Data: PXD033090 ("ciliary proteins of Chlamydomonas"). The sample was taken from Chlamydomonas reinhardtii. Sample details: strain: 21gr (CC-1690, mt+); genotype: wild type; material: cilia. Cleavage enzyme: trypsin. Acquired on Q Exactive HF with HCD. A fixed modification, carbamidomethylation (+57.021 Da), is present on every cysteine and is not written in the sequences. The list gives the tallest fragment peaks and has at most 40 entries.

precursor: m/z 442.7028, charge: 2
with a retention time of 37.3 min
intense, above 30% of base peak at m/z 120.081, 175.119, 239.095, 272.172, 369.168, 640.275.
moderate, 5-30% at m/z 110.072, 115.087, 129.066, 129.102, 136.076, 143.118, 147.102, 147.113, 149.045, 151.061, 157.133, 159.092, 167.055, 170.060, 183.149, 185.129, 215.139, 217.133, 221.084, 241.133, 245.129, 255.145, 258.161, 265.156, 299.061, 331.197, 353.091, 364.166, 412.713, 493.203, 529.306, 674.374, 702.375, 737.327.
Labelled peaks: Imm-F = 120.081, y1-18 = 129.102, y1 = 147.113, a2 = 217.133, b2 = 245.129, y3 = 364.166, y6^2 = 369.168, y4 = 493.203, y5 = 640.275, y6 = 737.327
Best candidate: FPFEGCK (high, 99%)
Modifications: only the fixed ones
Elemental formula: C41H57N9O11S
Monoisotopic mass: 883.3898 Da
Mass error: +1.4 ppm
Bond coverage: 5 of 6
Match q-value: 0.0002
Source protein: C-type lectin domain-containing protein (CHLRE_03g155750v5, A0A2K3DW02)
Organism: Chlamydomonas reinhardtii
Measured neutral mass: 883.391 Da